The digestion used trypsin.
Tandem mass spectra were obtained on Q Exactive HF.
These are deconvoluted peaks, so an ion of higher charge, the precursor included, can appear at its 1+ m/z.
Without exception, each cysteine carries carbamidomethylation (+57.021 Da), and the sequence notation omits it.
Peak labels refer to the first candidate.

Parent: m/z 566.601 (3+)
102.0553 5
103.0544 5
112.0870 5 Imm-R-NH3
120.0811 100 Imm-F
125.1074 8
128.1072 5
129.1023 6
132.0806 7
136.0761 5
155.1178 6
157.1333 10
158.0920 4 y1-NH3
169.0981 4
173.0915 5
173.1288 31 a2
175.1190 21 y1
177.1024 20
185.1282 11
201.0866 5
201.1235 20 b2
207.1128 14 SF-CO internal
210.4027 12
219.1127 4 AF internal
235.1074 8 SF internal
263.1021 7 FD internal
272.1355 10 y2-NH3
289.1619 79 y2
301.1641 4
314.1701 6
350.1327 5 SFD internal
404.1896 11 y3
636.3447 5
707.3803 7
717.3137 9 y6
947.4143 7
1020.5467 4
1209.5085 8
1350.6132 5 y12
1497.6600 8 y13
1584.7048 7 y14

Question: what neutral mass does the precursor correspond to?
1696.781 Da, found by subtracting 1.00728 from the m/z and multiplying the difference by 3.

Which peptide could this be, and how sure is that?
LSFDSAFGRPTDDNR
Estimated probability: 99%
Next best: none found